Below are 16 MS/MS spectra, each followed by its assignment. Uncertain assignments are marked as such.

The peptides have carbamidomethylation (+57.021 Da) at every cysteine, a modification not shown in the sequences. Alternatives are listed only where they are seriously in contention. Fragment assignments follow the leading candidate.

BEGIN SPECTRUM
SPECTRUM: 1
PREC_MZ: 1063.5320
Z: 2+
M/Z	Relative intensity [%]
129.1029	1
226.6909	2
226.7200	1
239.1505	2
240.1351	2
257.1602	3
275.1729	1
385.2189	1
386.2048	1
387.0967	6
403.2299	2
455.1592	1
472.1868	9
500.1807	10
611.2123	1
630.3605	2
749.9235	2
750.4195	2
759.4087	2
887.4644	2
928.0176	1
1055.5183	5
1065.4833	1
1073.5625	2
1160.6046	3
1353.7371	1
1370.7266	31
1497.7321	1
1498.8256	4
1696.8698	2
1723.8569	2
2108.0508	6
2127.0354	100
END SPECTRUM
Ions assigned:
275.1729 → y2
403.2299 → y3
630.3605 → y5
759.4087 → y6
887.4644 → y7
1073.5625 → y9
1160.6046 → y10
1370.7266 → y12
1498.8256 → y13
749.9235 → y13^2
387.0967 → b3
500.1807 → b4
1723.8569 → b15
129.1029 → y1-H2O
257.1602 → y2-H2O
385.2189 → y3-H2O
386.2048 → y3-NH3
611.2123 → b5-NH3
472.1868 → a4
750.4195 → y13^2+i
Candidates:
#1 CEN[Ammonia-loss]IQKPLSSVQENIQQK - moderate
Precursor neutral mass: 2125.049 Da

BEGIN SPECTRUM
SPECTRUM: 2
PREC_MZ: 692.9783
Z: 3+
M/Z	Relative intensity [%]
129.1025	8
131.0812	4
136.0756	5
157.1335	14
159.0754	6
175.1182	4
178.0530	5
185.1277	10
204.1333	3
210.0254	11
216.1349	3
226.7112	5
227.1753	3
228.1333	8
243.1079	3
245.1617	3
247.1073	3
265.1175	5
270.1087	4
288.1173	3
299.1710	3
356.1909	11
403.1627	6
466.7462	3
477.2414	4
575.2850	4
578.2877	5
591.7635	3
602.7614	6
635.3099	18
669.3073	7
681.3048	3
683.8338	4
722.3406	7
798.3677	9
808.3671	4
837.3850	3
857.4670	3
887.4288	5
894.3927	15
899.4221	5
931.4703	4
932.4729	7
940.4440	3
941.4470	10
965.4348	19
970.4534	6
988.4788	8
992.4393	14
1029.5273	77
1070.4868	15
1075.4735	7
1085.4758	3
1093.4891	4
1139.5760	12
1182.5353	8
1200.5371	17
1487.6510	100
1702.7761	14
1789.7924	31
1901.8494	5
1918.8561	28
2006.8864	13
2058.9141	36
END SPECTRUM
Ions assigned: no ion series assigned
Candidates: unassigned
Precursor neutral mass: 2075.913 Da

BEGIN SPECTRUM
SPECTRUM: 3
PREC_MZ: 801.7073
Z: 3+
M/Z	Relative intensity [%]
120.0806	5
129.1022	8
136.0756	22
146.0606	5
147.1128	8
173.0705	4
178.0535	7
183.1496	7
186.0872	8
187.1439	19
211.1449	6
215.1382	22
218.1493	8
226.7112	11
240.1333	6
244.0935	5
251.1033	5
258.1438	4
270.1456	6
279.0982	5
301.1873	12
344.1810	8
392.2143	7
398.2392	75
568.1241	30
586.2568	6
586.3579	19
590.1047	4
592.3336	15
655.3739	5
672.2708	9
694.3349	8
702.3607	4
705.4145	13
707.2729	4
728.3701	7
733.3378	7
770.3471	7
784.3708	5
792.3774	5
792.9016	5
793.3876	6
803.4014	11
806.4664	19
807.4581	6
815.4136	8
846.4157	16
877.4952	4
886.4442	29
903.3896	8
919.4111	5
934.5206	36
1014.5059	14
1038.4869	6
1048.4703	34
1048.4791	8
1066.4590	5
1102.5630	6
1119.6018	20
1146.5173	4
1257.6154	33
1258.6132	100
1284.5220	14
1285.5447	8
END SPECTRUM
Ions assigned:
147.1128 → y1
301.1873 → y3
398.2392 → y4
655.3739 → y7
815.4136 → y8
886.4442 → y9
1014.5059 → y11
586.2568 → b5
733.3378 → b6
846.4157 → b7
1146.5173 → b10
129.1022 → y1-H2O
770.3471 → y16-H2O^2
258.1438 → a3
120.0806 → Imm-F
136.0756 → Imm-Y
Candidates:
#1 GDLHYFIN[Deamidated]GQDQGAACSGLPPGK - moderate
#2 GDLHYFINGQ[Deamidated]DQGAACSGLPPGK - very weak
Taxon: Homo sapiens
Precursor neutral mass: 2402.100 Da

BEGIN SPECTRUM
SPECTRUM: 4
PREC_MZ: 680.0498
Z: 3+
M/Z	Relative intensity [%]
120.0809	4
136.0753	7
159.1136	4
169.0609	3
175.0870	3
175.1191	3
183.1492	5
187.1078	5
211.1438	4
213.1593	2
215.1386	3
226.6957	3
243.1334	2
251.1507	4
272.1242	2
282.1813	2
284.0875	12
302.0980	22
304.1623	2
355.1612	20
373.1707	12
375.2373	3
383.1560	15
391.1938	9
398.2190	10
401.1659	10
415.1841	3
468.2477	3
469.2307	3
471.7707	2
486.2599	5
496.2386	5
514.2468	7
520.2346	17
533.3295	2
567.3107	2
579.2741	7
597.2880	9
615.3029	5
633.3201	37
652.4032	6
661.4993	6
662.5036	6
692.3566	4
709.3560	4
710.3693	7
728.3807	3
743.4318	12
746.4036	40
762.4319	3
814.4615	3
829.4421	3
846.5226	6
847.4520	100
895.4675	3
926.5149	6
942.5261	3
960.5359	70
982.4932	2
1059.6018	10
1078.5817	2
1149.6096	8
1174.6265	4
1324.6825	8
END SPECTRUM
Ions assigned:
709.3560 → y6
895.4675 → y8
982.4932 → y9
926.5149 → y17^2
187.1078 → b2
652.4032 → b6
375.2373 → b7^2
846.5226 → b8
1174.6265 → y11-H2O
282.1813 → b3-H2O
159.1136 → a2
120.0809 → Imm-F
Candidates:
#1 SVLVRPPPPLSSVFSEQAK - moderate
Precursor neutral mass: 2037.128 Da

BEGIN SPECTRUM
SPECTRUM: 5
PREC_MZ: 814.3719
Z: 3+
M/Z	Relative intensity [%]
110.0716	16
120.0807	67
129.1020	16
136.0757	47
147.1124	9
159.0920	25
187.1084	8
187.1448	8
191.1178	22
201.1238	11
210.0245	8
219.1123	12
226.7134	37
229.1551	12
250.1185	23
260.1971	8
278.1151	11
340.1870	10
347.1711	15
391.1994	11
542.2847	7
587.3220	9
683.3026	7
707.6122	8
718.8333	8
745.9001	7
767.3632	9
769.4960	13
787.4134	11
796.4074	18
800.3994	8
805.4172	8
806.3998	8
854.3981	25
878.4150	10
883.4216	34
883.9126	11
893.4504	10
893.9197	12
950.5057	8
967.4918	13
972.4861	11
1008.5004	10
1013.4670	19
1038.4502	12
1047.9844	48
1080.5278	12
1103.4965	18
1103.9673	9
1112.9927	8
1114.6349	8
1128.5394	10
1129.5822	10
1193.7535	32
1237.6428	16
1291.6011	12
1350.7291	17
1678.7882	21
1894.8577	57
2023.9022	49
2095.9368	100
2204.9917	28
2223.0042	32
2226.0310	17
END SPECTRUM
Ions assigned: no ion series assigned
Candidates: no confident match
Precursor neutral mass: 2440.094 Da

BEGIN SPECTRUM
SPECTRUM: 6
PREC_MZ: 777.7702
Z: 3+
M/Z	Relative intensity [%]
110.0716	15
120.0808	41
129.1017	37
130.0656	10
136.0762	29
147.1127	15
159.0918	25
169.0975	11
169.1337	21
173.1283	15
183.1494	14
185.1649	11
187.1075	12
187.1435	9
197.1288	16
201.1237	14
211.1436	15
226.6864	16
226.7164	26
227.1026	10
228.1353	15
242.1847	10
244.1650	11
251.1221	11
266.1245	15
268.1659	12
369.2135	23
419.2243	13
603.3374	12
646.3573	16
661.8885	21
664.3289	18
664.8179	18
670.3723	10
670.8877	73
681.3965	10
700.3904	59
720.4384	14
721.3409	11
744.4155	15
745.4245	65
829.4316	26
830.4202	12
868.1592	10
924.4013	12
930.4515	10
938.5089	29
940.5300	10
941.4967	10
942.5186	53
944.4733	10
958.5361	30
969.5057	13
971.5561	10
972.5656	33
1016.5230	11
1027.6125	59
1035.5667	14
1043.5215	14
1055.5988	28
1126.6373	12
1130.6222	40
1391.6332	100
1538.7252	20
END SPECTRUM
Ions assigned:
147.1127 → y1
603.3374 → y5
700.3904 → y6
829.4316 → y7
942.5186 → y8
1055.5988 → y9
1126.6373 → y10
938.5089 → b9
1035.5667 → b10
129.1017 → y1-H2O
242.1847 → y2-H2O
745.4245 → y14-NH3^2
268.1659 → internal GIP
Candidates:
#1 MSPVKPQGIPVAALLEPDEVLK - strong
Precursor error: -1.4 ppm
Bond coverage: 9 of 21
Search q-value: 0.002
Taxon: Homo sapiens
Precursor neutral mass: 2330.289 Da
Termini: one end was not made by the enzyme
Order not shown by the fragments: M1-I9, V11-A12, D18-L21

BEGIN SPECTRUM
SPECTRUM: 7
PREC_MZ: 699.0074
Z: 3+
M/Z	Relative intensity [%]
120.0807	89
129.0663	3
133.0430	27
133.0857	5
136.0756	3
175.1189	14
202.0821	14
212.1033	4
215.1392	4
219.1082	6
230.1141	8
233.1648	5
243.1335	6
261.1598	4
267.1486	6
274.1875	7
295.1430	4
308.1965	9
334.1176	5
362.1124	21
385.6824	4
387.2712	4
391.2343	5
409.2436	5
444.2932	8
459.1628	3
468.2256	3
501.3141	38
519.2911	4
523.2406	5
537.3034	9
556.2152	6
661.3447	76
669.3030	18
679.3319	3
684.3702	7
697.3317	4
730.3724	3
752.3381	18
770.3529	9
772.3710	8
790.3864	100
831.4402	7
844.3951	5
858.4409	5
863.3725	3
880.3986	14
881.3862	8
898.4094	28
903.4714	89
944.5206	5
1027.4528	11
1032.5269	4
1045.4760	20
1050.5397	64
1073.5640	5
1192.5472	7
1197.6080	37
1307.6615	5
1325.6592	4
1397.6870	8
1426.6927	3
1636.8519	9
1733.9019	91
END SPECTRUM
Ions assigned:
175.1189 → y1
274.1875 → y2
387.2712 → y3
444.2932 → y4
501.3141 → y5
661.3447 → y6
790.3864 → y7
903.4714 → y8
1050.5397 → y9
1197.6080 → y10
1325.6592 → y11
1636.8519 → y14
1733.9019 → y15
202.0821 → b2
362.1124 → b3
459.1628 → b4
556.2152 → b5
669.3030 → b6
770.3529 → b7
898.4094 → b8
1045.4760 → b9
1192.5472 → b10
772.3710 → y7-H2O
1032.5269 → y9-H2O
1307.6615 → y11-H2O
752.3381 → b7-H2O
880.3986 → b8-H2O
881.3862 → b8-NH3
334.1176 → a3
212.1033 → internal TQ-H2O
215.1392 → internal LT
230.1141 → internal TQ
233.1648 → internal FL-CO
243.1335 → internal LE
261.1598 → internal FL
267.1486 → internal FF-CO
295.1430 → internal FF
308.1965 → internal PPL
409.2436 → internal PPLT
468.2256 → internal CPPL
537.3034 → internal PPLTQ
684.3702 → internal PPLTQF
120.0807 → Imm-F
133.0430 → Imm-C(cam)
Candidates:
#1 SNCPPLTQFFLECGGLVR - very strong
Precursor error: -1.1 ppm
Bond coverage: 16 of 17
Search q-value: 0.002
Taxon: Homo sapiens
Precursor neutral mass: 2094.000 Da
Termini: one end was not made by the enzyme
Order not shown by the fragments: S1-N2

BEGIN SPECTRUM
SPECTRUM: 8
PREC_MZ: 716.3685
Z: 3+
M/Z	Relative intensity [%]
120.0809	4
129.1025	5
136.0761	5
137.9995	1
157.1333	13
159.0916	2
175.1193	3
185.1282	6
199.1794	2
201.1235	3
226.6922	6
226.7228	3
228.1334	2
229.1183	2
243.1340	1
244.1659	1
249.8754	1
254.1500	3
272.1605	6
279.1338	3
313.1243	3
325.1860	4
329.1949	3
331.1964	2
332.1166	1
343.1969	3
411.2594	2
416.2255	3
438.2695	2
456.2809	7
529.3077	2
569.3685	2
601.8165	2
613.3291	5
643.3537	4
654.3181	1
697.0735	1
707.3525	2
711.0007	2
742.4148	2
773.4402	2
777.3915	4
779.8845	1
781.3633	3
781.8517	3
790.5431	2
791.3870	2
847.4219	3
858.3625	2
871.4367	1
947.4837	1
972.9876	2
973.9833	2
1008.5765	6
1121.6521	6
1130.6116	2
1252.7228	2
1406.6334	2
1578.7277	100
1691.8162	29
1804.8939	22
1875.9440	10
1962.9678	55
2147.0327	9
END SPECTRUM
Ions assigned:
175.1193 → y1
329.1949 → y3
416.2255 → y4
529.3077 → y5
643.3537 → y6
742.4148 → y7
1578.7277 → y15
1691.8162 → y16
1804.8939 → y17
1875.9440 → y18
1962.9678 → y19
185.1282 → b2
272.1605 → b3
343.1969 → b4
456.2809 → b5
569.3685 → b6
781.3633 → y15-NH3^2
972.9876 → y19-H2O^2
254.1500 → b3-H2O
325.1860 → b4-H2O
438.2695 → b5-H2O
157.1333 → a2
244.1659 → a3
201.1235 → internal LS
228.1334 → internal NI
Candidates:
#1 ALSALLPCAVSGNEVNISPGR with a sodium ion in place of a proton (+21.982 Da); the site is not settled - strong
Taxon: Homo sapiens
Precursor neutral mass: 2146.084 Da

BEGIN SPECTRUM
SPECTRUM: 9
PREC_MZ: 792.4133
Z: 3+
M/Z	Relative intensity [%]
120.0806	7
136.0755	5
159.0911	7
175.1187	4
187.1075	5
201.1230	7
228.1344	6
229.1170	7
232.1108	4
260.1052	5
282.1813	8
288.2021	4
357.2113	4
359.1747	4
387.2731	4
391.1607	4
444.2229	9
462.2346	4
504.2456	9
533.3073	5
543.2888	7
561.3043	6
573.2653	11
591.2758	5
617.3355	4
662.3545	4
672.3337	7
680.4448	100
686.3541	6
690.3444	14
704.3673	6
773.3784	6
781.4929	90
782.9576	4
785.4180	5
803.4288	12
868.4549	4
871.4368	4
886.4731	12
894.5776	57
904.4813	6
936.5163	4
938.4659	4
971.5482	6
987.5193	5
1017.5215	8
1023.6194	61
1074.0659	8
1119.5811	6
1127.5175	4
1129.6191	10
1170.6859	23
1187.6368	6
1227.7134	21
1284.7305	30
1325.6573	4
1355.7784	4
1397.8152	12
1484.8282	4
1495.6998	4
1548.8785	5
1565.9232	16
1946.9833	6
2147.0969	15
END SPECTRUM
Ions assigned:
886.4731 → y7
987.5193 → y8
1187.6368 → y10
1946.9833 → y17
2147.0969 → y19
229.1170 → b2
868.4549 → y7-H2O
201.1230 → a2
120.0806 → Imm-F
Candidates:
#1 VELSDVQNPAISITENVLHFK + a sodium ion in place of a proton (+21.982 Da) (site open) - weak
Precursor neutral mass: 2374.218 Da

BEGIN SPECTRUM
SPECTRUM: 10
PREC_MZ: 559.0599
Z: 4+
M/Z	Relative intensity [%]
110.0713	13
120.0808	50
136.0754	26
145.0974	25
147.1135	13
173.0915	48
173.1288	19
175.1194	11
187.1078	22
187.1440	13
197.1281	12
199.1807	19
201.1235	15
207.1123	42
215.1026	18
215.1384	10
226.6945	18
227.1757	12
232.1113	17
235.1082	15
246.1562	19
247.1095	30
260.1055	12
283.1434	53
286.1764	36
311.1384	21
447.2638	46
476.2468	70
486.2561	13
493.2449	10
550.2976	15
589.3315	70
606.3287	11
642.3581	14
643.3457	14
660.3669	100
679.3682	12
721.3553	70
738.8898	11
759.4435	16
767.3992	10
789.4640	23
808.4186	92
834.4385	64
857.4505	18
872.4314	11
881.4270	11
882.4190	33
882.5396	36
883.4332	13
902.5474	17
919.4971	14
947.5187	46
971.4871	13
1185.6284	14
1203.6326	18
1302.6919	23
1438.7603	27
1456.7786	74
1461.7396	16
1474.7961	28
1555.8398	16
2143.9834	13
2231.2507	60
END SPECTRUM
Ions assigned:
175.1194 → y1
246.1562 → y2
476.2468 → y4
589.3315 → y5
660.3669 → y6
759.4435 → y7
1203.6326 → b10
1302.6919 → b11
1474.7961 → b13
642.3581 → y6-H2O
643.3457 → y6-NH3
919.4971 → y17-NH3^2
1185.6284 → b10-H2O
1456.7786 → b13-H2O
1555.8398 → b14-H2O
286.1764 → internal ALT
110.0713 → Imm-H
Candidates:
#1 QLHEELKEPVVATVALTEAR - strong
Precursor error: -0.4 ppm
Bond coverage: 8 of 19
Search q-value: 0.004
Taxon: Homo sapiens
Precursor neutral mass: 2232.210 Da
Termini: one end was not made by the enzyme
Order not shown by the fragments: Q1-V10, A12-T13, T17-E18

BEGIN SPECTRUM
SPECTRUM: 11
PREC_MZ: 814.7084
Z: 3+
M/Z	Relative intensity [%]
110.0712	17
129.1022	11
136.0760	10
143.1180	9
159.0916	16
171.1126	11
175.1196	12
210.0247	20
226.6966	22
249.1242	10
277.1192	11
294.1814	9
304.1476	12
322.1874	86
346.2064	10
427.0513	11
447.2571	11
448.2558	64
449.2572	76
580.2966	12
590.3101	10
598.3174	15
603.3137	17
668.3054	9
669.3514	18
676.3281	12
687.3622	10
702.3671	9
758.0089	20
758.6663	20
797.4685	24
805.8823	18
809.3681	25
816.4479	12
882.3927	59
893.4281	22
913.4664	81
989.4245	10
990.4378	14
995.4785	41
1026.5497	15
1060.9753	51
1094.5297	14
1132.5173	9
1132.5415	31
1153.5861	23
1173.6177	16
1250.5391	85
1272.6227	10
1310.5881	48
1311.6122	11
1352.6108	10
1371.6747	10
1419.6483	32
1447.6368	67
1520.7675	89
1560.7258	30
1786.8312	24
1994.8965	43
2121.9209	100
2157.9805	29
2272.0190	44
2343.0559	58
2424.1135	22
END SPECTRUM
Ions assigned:
175.1196 → y1
322.1874 → y2
882.3927 → y7
995.4785 → y8
1132.5415 → y9
1994.8965 → y16
2157.9805 → y17
2272.0190 → y18
758.0089 → y18^3
2343.0559 → y19
171.1126 → b2
1310.5881 → b11
1447.6368 → b12
1560.7258 → b13
1060.9753 → b18^2
989.4245 → y16-NH3^2
143.1180 → a2
1419.6483 → a12
110.0712 → Imm-H
136.0760 → Imm-Y
Candidates:
#1 VANYCSTHLLEHITTNEDFR + a sodium ion in place of a proton (+21.982 Da) (site open) - weak
Precursor neutral mass: 2441.103 Da

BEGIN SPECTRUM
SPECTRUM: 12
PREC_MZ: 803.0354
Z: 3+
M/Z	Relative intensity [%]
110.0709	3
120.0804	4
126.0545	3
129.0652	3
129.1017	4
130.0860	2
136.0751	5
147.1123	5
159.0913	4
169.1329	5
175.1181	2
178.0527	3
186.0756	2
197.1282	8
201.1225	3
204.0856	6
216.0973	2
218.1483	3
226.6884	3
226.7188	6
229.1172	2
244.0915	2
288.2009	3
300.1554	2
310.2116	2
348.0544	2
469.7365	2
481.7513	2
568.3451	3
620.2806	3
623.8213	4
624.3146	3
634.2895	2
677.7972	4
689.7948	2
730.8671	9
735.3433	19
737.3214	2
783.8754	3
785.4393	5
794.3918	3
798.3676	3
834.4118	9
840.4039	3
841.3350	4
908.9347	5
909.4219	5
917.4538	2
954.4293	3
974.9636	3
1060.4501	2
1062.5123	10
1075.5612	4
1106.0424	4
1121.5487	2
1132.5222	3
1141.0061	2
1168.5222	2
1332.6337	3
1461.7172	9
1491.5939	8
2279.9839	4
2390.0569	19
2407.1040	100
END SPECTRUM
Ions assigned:
147.1123 → y1
218.1483 → y2
785.4393 → y9
620.2806 → y13^2
783.8754 → y16^2
840.4039 → y17^2
908.9347 → y18^2
129.0652 → b2
244.0915 → b3
841.3350 → b8
954.4293 → b9
1168.5222 → b11
677.7972 → b13^2
1491.5939 → b14
129.1017 → y1-H2O
130.0860 → y1-NH3
201.1225 → y2-NH3
216.0973 → a3
110.0709 → Imm-H
Candidates:
#1 GADDTMHILVDGEDMGPAATGIAK, carrying a sodium ion in place of a proton (+21.982 Da) at an undetermined site - strong
Taxon: Homo sapiens
Precursor neutral mass: 2406.084 Da

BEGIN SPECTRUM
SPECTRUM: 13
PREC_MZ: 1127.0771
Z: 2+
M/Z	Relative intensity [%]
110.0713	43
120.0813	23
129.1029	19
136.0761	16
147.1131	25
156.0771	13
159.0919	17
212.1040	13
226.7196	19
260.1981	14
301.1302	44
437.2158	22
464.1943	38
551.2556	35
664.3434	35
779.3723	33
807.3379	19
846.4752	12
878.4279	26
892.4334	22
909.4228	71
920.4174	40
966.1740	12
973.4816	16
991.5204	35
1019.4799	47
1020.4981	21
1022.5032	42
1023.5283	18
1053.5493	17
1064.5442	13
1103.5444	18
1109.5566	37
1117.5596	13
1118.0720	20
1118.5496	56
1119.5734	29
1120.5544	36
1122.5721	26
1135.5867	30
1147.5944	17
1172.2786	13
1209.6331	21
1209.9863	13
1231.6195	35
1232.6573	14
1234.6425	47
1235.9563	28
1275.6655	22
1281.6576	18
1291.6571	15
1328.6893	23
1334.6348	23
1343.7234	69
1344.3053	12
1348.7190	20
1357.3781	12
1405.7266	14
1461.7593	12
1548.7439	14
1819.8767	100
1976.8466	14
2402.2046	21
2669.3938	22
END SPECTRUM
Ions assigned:
156.0771 → y1
909.4228 → y7
1022.5032 → y8
1135.5867 → y9
1234.6425 → y10
301.1302 → b2
464.1943 → b3
807.3379 → b6
920.4174 → b7
1019.4799 → b8
1118.5496 → b9
1231.6195 → b10
1117.5596 → y9-H2O
1118.0720 → prec-H2O^2
110.0713 → Imm-H
136.0761 → Imm-Y
159.0919 → Imm-W
Candidates:
#1 YHYIDDLVVILPQNVWEH - strong
Precursor error: +5.8 ppm
Bond coverage: 9 of 17
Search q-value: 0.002
Taxon: Homo sapiens
Precursor neutral mass: 2252.140 Da
Termini: one end was not made by the enzyme
Order not shown by the fragments: Y1-H2, I4-D6, P12-E17

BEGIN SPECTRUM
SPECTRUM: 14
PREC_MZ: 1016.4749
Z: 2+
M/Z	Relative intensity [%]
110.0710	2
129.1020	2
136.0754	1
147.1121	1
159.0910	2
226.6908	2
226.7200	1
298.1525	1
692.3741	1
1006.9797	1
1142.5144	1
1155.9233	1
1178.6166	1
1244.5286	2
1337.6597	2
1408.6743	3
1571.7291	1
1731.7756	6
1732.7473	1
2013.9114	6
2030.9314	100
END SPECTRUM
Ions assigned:
692.3741 → y5
1337.6597 → y10
1408.6743 → y11
1571.7291 → y12
1731.7756 → y13
1006.9797 → prec-H2O^2
2030.9314 → prec
136.0754 → Imm-Y
159.0910 → Imm-W
Candidates:
#1 LWCYACEKEVFLEQR via the M+1 peak - strong
Bond coverage: 5 of 14
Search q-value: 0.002
Taxon: Homo sapiens
Precursor neutral mass: 2030.935 Da (M+1 peak)
Order not shown by the fragments: L1-W2, C6-V10, F11-R15

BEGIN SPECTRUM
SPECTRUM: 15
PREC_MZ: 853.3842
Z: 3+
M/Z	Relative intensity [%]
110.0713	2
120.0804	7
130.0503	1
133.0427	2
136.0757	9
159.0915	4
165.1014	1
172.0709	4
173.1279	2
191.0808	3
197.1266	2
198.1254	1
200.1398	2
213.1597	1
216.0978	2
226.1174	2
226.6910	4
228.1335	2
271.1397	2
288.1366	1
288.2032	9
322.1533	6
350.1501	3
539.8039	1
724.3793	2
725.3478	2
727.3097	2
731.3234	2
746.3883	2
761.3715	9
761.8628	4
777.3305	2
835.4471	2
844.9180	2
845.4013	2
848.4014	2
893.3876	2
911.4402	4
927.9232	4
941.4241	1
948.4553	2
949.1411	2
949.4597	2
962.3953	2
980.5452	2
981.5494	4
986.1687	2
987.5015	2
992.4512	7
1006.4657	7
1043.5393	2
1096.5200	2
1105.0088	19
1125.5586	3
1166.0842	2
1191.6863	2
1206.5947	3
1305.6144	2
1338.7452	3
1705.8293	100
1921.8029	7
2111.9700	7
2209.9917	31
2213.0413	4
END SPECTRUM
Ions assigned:
288.2032 → y2
893.3876 → y7
1006.4657 → y8
927.9232 → y16^2
992.4512 → y17^2
2111.9700 → y18
1105.0088 → y19^2
350.1501 → b2
727.3097 → b12^2
1921.8029 → b16-H2O
322.1533 → a2
110.0713 → Imm-H
133.0427 → Imm-C(cam)
136.0757 → Imm-Y
159.0915 → Imm-W
Candidates:
#1 YWPQEAGEYAVHVLCNSEDIR with a sodium ion in place of a proton (+21.982 Da); the site is not settled - weak
Precursor neutral mass: 2557.131 Da

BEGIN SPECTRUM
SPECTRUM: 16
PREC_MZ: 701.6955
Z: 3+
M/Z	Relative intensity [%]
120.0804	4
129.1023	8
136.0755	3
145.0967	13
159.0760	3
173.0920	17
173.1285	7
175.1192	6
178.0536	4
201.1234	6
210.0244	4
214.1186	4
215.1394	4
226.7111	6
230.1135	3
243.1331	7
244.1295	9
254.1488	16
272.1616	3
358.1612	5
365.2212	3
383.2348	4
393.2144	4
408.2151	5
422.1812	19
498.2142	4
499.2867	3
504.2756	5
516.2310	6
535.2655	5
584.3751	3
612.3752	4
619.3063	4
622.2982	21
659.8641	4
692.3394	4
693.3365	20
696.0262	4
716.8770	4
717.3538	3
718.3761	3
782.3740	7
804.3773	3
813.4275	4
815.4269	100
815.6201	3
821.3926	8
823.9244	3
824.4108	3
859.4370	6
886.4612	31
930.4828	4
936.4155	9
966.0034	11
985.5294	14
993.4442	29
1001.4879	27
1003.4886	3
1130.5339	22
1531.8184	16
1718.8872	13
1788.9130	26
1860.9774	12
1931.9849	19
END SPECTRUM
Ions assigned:
985.5294 → y9
716.8770 → y13^2
1531.8184 → y14
823.9244 → y15^2
859.4370 → y16^2
1788.9130 → y17
930.4828 → y18^2
966.0034 → y19^2
173.0920 → b2
244.1295 → b3
129.1023 → y1-H2O
499.2867 → y4-H2O
886.4612 → y17-NH3^2
145.0967 → a2
696.0262 → prec-NH3^3
214.1186 → internal AAA
120.0804 → Imm-F
Candidates:
#1 TAAAAADVN[Deamidated]GFKPLSGNEQLK - strong
Precursor error: +0.1 ppm
Bond coverage: 8 of 20
Taxon: Homo sapiens
Precursor neutral mass: 2102.065 Da
Order not shown by the fragments: T1-A2, N9-K12, P13-K21

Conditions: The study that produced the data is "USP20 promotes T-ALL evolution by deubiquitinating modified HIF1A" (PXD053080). The sample under study is from Homo sapiens. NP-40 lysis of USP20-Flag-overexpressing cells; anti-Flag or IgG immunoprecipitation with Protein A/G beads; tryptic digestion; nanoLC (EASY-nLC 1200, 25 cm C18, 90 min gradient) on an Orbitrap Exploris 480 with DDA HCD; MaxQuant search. Enzymatic digestion was performed using trypsin. Instrument | Orbitrap Exploris 480. The peak lists were processed by MaxQuant, which moves fragments of known charge to their 1+ m/z.